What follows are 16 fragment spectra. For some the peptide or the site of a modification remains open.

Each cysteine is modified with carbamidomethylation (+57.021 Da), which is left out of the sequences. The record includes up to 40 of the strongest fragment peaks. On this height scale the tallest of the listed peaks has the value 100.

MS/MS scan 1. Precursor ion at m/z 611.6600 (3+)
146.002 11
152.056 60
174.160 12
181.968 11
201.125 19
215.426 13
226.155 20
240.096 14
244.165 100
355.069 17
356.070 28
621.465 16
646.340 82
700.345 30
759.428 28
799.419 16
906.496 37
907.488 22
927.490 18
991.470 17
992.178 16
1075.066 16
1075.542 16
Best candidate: KVIDN[Deamidated]EVQFISDVTPK
Estimated probability: 80%
Fragment assignments:
int(IS): 201.125
y2-H2O: 226.155
y2: 244.165
y6: 646.340
b6: 700.345
y7: 759.428
b7: 799.419
y8: 906.496
b8: 927.490

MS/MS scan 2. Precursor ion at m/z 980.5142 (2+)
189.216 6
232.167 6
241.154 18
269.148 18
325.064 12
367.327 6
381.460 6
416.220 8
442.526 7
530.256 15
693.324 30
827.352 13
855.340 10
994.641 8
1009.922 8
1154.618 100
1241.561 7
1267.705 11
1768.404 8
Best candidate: [Delta:H(2)C(2)]-ELFNYLPLSNTDAAPIR
Estimated probability: 40%
Fragment assignments:
a2: 241.154
b2: 269.148
b3: 416.220
b4: 530.256
b5: 693.324
y11: 1154.618
y12: 1267.705

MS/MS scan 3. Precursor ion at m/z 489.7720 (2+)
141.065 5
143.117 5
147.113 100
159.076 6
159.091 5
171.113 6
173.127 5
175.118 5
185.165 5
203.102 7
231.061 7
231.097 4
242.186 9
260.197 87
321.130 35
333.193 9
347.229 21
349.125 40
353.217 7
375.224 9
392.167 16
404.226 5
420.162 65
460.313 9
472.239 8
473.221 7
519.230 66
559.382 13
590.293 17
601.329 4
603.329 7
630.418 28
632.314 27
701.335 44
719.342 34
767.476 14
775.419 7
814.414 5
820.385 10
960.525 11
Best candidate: N[Ammonia-loss]GGHAVISIK
Estimated probability: 70%
Fragment assignments:
int(AV-CO): 143.117
y1: 147.113
int(AV): 171.113
y2-H2O: 242.186
y2: 260.197
a4: 321.130
y3: 347.229
b4: 349.125
a5: 392.167
b5: 420.162
y4: 460.313
b6: 519.230
y5: 559.382
y6: 630.418
b7: 632.314
b8-H2O: 701.335
b8: 719.342
y7: 767.476
b9-H2O: 814.414

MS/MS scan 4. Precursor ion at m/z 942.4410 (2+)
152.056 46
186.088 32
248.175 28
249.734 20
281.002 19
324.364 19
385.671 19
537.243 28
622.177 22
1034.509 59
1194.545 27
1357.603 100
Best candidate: NALDIYCPVQWEYGR
Estimated probability: 90%
Calculated mass: 1882.8672 Da
Organism: Caenorhabditis elegans
Residues whose order the peaks leave open: N1-A2, L3-I5, P8-R15
Fragment assignments:
b2: 186.088
y8: 1034.509
y9: 1194.545
y10: 1357.603

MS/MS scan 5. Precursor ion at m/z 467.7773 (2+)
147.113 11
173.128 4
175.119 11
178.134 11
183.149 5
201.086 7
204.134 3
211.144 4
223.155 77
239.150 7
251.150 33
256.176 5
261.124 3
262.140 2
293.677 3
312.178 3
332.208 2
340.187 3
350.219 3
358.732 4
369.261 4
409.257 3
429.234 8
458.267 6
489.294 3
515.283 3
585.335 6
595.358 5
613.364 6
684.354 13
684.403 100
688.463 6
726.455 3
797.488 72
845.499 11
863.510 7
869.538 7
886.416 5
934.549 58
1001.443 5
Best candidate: HIVRPLEA
Estimated probability: 99%
Calculated mass: 933.5396 Da
Organism: Caenorhabditis elegans
Residues whose order the peaks leave open: P5-L6
Fragment assignments:
int(PL-CO): 183.149
y2-H2O: 201.086
int(PL): 211.144
a2: 223.155
b2: 251.150
int(VR): 256.176
b5-NH3++: 293.677
b3-H2O: 332.208
int(PLE): 340.187
b3: 350.219
b6++: 358.732
int(IVR): 369.261
y4: 429.234
b4-NH3: 489.294
y5: 585.335
y6: 684.403
y7: 797.488
b7: 845.499
precursor: 934.549

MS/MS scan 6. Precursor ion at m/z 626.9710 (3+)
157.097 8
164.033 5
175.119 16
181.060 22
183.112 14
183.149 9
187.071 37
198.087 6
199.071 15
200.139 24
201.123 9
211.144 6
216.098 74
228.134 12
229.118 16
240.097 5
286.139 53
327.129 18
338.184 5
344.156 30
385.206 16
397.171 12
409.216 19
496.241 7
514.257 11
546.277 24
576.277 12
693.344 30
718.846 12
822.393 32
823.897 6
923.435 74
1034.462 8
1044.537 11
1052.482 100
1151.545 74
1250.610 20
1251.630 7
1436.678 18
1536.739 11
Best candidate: SQQVGEVVETEFHAYR
Estimated probability: 99%
Calculated mass: 1877.8908 Da
Organism: Caenorhabditis elegans
Residues whose order the peaks leave open: S1-Q2, G5-E6
Fragment assignments:
int(VG): 157.097
y1: 175.119
int(GE): 187.071
b2-H2O: 198.087
b2-NH3: 199.071
int(QV-CO): 200.139
int(EV-CO): 201.123
b2: 216.098
int(QV): 228.134
int(EV): 229.118
int(VGE): 286.139
b3-NH3: 327.129
y2: 338.184
b3: 344.156
int(VGEV): 385.206
y3: 409.216
y4: 546.277
y9++: 576.277
y5: 693.344
y12++: 718.846
y6: 822.393
y14-NH3++: 823.897
y7: 923.435
y8-H2O: 1034.462
y8: 1052.482
y9: 1151.545
y10: 1250.610
y12: 1436.678

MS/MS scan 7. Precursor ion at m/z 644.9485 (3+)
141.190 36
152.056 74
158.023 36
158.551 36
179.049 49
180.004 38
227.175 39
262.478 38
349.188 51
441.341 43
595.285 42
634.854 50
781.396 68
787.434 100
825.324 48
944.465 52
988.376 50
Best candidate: NEHEEWYYGFIDAMK via the M+1 peak
Estimated probability: 90%
Calculated mass: 1930.8196 Da
Organism: Caenorhabditis elegans
Residues whose order the peaks leave open: N1-W6, G9-D12, A13-K15
Fragment assignments:
y3: 349.188
y7: 781.396
b6: 825.324
y8: 944.465
b7: 988.376

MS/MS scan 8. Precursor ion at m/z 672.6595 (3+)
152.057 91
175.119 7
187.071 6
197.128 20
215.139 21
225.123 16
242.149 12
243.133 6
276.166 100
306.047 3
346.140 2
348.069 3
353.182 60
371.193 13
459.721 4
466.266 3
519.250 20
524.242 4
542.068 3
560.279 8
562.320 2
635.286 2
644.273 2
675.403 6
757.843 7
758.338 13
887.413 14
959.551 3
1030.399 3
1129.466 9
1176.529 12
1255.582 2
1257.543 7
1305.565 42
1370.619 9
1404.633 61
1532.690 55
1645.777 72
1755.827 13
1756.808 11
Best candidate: ELQLQVEEEQRN[Deamidated]GADTR
Estimated probability: 95%
Calculated mass: 2014.9556 Da
Organism: Caenorhabditis elegans
Residues whose order the peaks leave open: E1-L2, Q10-N12, G13-D15
Fragment assignments:
y1: 175.119
int(AD): 187.071
a2: 215.139
b2-H2O: 225.123
int(LQ): 242.149
b2: 243.133
y2: 276.166
b3-H2O: 353.182
b3: 371.193
y8++: 459.721
b4-H2O: 466.266
y5: 519.250
y9++: 524.242
y11-H2O++: 644.273
y13-H2O++: 757.843
y13-NH3++: 758.338
y15++: 887.413
y10: 1176.529
y11: 1305.565
y12: 1404.633
y13: 1532.690
y14: 1645.777
y15-H2O: 1755.827
y15-NH3: 1756.808

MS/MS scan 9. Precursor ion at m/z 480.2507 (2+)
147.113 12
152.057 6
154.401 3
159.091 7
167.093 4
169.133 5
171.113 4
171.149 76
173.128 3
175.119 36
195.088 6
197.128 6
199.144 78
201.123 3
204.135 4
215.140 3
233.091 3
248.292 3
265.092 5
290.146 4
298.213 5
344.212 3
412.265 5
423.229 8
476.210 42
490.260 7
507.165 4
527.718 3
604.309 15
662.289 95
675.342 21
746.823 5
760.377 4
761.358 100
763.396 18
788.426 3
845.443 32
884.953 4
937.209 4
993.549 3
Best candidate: VVVWGQ[Deamidated]DR
Estimated probability: 98%
Calculated mass: 958.4872 Da
Organism: Caenorhabditis elegans
Residues whose order the peaks leave open: G5-Q6
Fragment assignments:
Imm-W: 159.091
a2: 171.149
y1: 175.119
b2: 199.144
y2: 290.146
b3: 298.213
y4: 476.210
y5: 662.289
y6: 761.358

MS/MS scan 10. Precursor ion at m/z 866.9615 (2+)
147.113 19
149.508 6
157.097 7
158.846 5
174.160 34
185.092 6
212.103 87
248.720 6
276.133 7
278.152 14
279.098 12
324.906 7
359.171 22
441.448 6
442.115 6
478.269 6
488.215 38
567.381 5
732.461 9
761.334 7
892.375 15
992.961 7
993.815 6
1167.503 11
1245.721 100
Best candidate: PNFEPESLSPYILVK
Estimated probability: 90%
Calculated mass: 1731.9083 Da
Organism: Caenorhabditis elegans
Residues whose order the peaks leave open: P1-N2, P5-S9, P10-V14
Fragment assignments:
y1: 147.113
int(SP-CO): 157.097
int(SP): 185.092
b2: 212.103
b3: 359.171
b4: 488.215
y6: 732.461
y11: 1245.721

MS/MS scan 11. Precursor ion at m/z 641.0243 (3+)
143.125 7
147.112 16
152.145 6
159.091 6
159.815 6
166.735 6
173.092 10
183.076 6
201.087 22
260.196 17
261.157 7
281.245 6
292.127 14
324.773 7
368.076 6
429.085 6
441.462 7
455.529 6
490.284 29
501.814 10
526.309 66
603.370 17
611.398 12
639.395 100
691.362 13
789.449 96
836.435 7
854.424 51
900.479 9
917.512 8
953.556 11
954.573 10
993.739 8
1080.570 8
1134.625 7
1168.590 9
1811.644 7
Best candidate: RVAAQIISNIYSLTENK via the M+1 peak
Estimated probability: 99%
Calculated mass: 1919.0476 Da
Organism: Caenorhabditis elegans
Residues whose order the peaks leave open: R1-Q5, S8-N9, S12-E15
Fragment assignments:
y1: 147.112
y2: 261.157
b5: 526.309
a6: 611.398
b6: 639.395
y6: 691.362
y7: 854.424
b9: 953.556
y10: 1168.590

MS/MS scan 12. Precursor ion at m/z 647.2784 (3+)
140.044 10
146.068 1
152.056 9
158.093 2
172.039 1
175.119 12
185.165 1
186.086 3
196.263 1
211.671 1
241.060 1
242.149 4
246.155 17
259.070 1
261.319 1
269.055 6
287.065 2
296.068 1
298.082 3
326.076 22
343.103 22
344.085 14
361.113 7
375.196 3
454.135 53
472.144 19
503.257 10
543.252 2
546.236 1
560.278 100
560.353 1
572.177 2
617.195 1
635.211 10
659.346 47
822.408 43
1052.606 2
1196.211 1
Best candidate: MSDNEVEMEDVVANAER via the M+2 peak
Estimated probability: 75%
Not ruled out: MSDN[Deamidated]EVEMEDVVANAER via the M+1 peak 5%
The 1 Da shift has two readings: isotope or deamidation.
Fragment assignments under the best match:
y1-NH3: 158.093
y1: 175.119
y3: 375.196
y5-NH3: 543.252
y5: 560.278
y6: 659.346

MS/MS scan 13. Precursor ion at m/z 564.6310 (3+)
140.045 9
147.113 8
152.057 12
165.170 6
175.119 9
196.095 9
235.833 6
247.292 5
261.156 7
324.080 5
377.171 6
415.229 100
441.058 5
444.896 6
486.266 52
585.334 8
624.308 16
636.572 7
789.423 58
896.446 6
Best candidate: AANSSVASTLGFVAPGNK via the M+1 peak
Estimated probability: 90%
Calculated mass: 1689.8686 Da
Organism: Caenorhabditis elegans
Residues whose order the peaks leave open: A1-L10, G11-F12, P15-G16
Fragment assignments:
y1: 147.113
y2: 261.156
y4: 415.229
y5: 486.266
y6: 585.334
y8: 789.423

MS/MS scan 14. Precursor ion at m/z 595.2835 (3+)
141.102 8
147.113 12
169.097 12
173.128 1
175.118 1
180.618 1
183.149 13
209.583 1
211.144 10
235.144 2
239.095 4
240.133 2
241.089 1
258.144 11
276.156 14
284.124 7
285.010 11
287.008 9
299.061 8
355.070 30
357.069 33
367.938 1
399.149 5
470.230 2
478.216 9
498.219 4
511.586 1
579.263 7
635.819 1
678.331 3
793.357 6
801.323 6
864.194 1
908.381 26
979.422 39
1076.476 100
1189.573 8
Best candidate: CFGTKLPADDVTSDEK via the M+1 peak
Estimated probability: 90%
Calculated mass: 1781.8142 Da
Organism: Caenorhabditis elegans
Residues whose order the peaks leave open: C1-L6, S13-D14
Fragment assignments:
int(PA-CO): 141.102
y1: 147.113
int(PA): 169.097
int(LP-CO): 183.149
int(LP): 211.144
y2-H2O: 258.144
y2: 276.156
int(PAD): 284.124
int(PADD): 399.149
y4: 478.216
int(PADDV): 498.219
y5: 579.263
y6: 678.331
y7: 793.357
y8: 908.381
y9: 979.422
y10: 1076.476

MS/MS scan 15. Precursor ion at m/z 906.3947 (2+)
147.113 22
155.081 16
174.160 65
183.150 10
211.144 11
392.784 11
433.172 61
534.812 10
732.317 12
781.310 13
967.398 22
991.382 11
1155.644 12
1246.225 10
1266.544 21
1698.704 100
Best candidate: IPGYDGEIADEDMCVK
Estimated probability: 90%
Calculated mass: 1810.7754 Da
Organism: Caenorhabditis elegans
Residues whose order the peaks leave open: G3-D5, G6-E7, A9-D10, E11-V15
Fragment assignments:
y1: 147.113
int(PG): 155.081
a2: 183.150
b2: 211.144
int(PGYD): 433.172
b7: 732.317
y6: 781.310
y8: 967.398
y11: 1266.544
y15: 1698.704

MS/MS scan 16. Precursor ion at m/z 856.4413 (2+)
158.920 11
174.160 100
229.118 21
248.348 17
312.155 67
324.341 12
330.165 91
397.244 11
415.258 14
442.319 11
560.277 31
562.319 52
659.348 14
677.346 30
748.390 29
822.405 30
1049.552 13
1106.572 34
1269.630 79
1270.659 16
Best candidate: LDTIYGTTVAN[Deamidated]SSQLK
Estimated probability: 95%
Calculated mass: 1710.8676 Da
Organism: Caenorhabditis elegans
Residues whose order the peaks leave open: L1-D2, T7-V9, S12-K16
Fragment assignments:
b2: 229.118
b3-H2O: 312.155
b3: 330.165
y5: 562.319
y6: 677.346
y7: 748.390
y10: 1049.552
y11: 1106.572
y12: 1269.630

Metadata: The biological material was derived from Caenorhabditis elegans. Proteins were digested with trypsin. Spectrometer: Q Exactive. Charge deconvolution was applied to those fragments whose charge was readable.